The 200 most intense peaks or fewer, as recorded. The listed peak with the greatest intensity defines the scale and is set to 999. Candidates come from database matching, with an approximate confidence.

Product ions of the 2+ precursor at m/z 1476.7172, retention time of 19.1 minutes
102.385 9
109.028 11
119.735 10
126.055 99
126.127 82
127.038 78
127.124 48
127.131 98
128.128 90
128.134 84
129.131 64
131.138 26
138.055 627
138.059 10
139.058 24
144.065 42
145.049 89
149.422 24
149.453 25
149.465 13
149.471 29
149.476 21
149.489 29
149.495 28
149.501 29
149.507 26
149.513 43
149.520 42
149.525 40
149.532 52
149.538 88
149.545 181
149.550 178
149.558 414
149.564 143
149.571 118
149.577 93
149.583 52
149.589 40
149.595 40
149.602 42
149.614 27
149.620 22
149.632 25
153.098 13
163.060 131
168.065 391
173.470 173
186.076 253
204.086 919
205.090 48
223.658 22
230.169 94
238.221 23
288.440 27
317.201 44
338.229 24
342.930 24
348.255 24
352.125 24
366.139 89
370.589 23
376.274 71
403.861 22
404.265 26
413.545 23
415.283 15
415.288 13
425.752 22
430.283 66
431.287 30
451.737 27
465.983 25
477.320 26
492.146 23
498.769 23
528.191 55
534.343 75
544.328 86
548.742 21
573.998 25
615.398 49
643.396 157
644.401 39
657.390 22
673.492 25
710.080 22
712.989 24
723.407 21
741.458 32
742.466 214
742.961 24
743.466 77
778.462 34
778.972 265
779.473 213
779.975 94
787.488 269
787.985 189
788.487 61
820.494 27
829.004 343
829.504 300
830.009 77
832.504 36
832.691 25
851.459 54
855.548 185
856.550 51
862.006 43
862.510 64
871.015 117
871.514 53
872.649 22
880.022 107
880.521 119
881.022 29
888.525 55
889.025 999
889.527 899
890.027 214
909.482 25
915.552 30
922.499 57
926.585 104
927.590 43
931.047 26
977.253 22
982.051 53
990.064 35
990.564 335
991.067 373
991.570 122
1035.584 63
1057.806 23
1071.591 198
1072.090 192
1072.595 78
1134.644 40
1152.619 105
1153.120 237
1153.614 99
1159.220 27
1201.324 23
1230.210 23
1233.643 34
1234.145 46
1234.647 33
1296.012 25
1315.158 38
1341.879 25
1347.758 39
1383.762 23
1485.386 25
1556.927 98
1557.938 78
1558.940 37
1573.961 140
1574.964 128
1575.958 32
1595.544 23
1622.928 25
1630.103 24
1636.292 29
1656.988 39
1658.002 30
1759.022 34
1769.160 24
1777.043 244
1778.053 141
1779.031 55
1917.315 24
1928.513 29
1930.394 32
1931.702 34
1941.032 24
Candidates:
1) (tmt)-SLNVVLAN(HexNAc2Hex6)GTK(tmt) (confidence 0.90)
Error: -5.5 ppm
Share of listed intensity explained: 60%
Bond coverage: 10 of 10
Organism: Chaetomium thermophilum
Neutral mass: 2951.420 Da
Residues the ladder does not order: none
Interpreted peaks: 376.274: y1 +K(tmt) | 477.320: y2 +T | 534.343: y3 +G | 832.504: y6 +LAN | 317.201: b1 +(tmt)-S | 430.283: b2 +L | 544.328: b3 +N | 643.396: b4 +V | 742.466: b5 +V | 855.548: b6 +L | 926.585: b7 +A | 615.398: a4 | 138.055: ox HexNAc fragment | 144.065: ox HexNAc fragment | 168.065: ox HexNAc-2H2O | 186.076: ox HexNAc-H2O | 204.086: ox HexNAc | 366.139: ox HexHexNAc | 528.191: ox Hex2HexNAc | 787.488: Y0++ | 889.025: Y1++ | 990.564: Y2++ | 1071.591: Y3++ | 1152.619: Y4++ | 1233.643: Y5++ | 1573.961: Y0 | 1777.043: Y1 | 230.169: cleaved tag | 126.127: tag reporter | 127.124: tag reporter | 127.131: tag reporter | 128.128: tag reporter | 128.134: tag reporter | 129.131: tag reporter | 131.138: tag reporter | 139.058: ox HexNAc fragment M+1 | 205.090: ox HexNAc M+1 | 431.287: b2 M+1 | 644.401: b4 M+1 | 743.466: b5 M+1 | 787.985: Y0++ M+1 | 788.487: Y0++ M+2 | 856.550: b6 M+1 | 889.527: Y1++ M+1 | 890.027: Y1++ M+2 | 927.590: b7 M+1 | 991.067: Y2++ M+1 | 991.570: Y2++ M+2 | 1072.090: Y3++ M+1 | 1072.595: Y3++ M+2 | 1153.120: Y4++ M+1 | 1153.614: Y4++ M+2 | 1234.145: Y5++ M+1 | 1234.647: Y5++ M+2 | 1574.964: Y0 M+1 | 1575.958: Y0 M+2 | 1778.053: Y1 M+1

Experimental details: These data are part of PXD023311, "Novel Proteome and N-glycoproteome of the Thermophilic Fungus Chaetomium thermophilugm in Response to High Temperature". The biological material was derived from Thermochaetoides thermophila. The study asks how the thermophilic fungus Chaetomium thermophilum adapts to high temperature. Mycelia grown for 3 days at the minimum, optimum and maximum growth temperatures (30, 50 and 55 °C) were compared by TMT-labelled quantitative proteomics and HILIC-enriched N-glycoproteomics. Conditions of this sample: strain: CGMCC 3.17990; material: mycelium; medium: CCM medium; time: 3 days growth; temperature: 30, 50 and 55 °C mixed in one TMT set; fraction: 2. Digestion: trypsin. Note that the data were acquired on Q Exactive Plus with HCD fragmentation.